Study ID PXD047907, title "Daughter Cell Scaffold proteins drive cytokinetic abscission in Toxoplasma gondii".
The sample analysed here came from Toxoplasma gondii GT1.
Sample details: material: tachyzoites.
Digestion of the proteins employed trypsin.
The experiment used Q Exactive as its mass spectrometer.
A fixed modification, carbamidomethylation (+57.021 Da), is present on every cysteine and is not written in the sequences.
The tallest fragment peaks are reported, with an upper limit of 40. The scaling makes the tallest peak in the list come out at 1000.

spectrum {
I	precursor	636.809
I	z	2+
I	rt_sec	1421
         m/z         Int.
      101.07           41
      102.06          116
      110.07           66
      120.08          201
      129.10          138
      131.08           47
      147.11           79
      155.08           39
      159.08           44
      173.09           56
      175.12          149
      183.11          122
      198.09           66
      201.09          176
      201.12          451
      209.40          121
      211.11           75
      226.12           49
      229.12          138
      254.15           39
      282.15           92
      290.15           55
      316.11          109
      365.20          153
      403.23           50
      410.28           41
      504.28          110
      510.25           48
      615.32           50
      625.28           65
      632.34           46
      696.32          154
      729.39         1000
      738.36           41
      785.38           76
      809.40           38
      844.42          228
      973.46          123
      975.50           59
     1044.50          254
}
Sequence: EVAEDPQTLDR
Conf.: 99%
Modifications: none
Chemical formula: C52H85N15O22
Calculated monoisotopic mass: 1271.5994 Da
Bond coverage: 9 of 10
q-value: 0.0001
Species: Toxoplasma gondii
Neutral mass: 1271.603 Da
Order taken from the database: E1-V2
Peak identities:
101.07 imm. Q
102.06 a1+
173.09 internal AE-CO
175.12 y1+
201.09 internal AE
201.12 a2+
211.11 b2-H2O+
226.12 internal PQ
229.12 b2+
282.15 b3-H2O+
290.15 y2+
316.11 internal AED
365.20 y6++
403.23 y3+
504.28 y4+
615.32 y5-NH3+
632.34 y5+
729.39 y6+
844.42 y7+
973.46 y8+
1044.50 y9+